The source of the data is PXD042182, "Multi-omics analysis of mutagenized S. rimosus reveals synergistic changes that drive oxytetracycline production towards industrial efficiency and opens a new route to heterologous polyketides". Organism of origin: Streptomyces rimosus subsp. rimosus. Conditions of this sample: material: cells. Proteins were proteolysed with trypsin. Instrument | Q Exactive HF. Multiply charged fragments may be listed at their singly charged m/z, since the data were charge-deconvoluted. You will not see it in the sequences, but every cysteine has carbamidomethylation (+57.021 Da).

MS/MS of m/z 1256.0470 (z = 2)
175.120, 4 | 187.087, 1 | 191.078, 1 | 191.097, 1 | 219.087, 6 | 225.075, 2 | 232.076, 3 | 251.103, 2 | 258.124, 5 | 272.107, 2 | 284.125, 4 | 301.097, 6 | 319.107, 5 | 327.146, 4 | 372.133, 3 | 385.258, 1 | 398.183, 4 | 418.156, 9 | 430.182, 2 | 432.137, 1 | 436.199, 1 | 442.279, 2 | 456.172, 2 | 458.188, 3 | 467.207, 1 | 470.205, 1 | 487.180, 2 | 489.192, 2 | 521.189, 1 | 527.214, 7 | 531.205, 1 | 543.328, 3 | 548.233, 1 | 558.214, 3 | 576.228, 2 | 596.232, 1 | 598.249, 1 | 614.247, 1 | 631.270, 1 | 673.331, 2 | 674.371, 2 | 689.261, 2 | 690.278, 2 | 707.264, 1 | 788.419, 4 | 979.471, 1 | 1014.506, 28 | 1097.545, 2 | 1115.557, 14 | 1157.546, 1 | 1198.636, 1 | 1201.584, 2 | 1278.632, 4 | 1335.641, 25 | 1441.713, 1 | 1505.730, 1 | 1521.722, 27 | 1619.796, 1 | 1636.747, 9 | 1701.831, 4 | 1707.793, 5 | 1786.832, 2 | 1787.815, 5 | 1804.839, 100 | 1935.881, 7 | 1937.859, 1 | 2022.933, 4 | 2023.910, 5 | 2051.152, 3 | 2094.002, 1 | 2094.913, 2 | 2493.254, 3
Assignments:
175.120  y1 +R
385.258  y3 +PI
442.279  y4 +G
543.328  y5 +T
674.371  y6 +M
788.419  y7 +N
1014.506  y9 +PE
1115.557  y10 +T
1278.632  y11 +Y
1335.641  y12 +G
1521.722  y13 +W
1636.747  y14 +D
1707.793  y15 +A
1804.839  y16 +P
1935.881  y17 +M
2022.933  y18 +S
258.124  b2 +AW
418.156  b3 +C
489.192  b4 +A
576.228  b5 +S
707.264  b6 +M
1097.545  y10-18
1786.832  y16-18
1787.815  y16-17
558.214  b5-18
689.261  b6-18
548.233  a5
232.076  int CA
284.125  int PAD
301.097  int CAS-18
319.107  int CAS
470.205  int PADW
ID: AWCASMPADWGYTPENMTGPIR (99%)
Modified residues: only the fixed ones
Formula: C110H159N29O33S3
Calculated mass: 2510.0817 Da
Precursor mass error: -0.9 ppm
Intensity explained: 78%
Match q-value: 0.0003
Source protein: Oxidoreductase (SRIMR7_21895, A0ABY3Z8M3)
Protein's organism: Streptomyces rimosus
Observed mass: 2510.079 Da
Order not fixed by the main ion series: A1-W2, P14-E15, P20-I21